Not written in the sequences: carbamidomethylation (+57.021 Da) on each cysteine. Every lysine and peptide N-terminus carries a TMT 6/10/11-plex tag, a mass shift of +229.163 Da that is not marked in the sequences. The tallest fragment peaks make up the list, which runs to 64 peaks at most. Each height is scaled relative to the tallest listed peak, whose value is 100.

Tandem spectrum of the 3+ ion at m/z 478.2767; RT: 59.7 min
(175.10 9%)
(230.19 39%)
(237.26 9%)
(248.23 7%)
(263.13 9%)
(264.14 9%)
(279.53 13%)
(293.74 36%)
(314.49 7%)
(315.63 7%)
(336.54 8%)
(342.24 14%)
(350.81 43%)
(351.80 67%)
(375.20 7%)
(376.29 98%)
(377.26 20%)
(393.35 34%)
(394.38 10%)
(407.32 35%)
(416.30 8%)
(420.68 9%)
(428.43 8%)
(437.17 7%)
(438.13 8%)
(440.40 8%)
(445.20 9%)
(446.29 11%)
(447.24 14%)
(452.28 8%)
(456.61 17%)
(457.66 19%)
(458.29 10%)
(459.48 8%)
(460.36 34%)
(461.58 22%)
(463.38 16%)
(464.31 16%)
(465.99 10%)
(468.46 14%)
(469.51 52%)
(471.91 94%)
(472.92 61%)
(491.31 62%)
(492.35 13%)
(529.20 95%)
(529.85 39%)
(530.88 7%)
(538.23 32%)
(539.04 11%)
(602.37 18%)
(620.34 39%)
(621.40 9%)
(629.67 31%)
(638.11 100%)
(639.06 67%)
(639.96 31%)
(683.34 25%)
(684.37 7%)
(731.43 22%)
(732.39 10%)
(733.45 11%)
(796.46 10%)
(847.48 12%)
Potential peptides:
#1 RAENLEDK (prob. 99%)
Mods: only the fixed ones
Elemental formula: C55[13C]8H107N15[15N]2O20
Theoretical neutral mass: 1431.8087 Da
Intensity explained: 37%
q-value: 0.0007
Neutral mass: 1431.808 Da
Order not fixed by the main ion series: R1-E3
Fragment matches:
m/z 293.74: b3(2+)
m/z 350.81: b4(2+)
m/z 376.29: y1
m/z 377.26: y1 13C
m/z 407.32: b5(2+)
m/z 440.40: b2-17
m/z 471.91: b6(2+)
m/z 491.31: y2
m/z 492.35: y2 13C
m/z 529.20: b7(2+)
m/z 602.37: y3-18
m/z 620.34: y3
m/z 621.40: y3 13C
m/z 733.45: y4
m/z 847.48: y5

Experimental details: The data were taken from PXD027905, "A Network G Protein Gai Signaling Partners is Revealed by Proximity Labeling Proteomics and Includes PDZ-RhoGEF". The sample originates from Homo sapiens. Digestion protease: trypsin. Acquisition: CID on Orbitrap Fusion. Expect fragment mass errors of up to 0.5 m/z.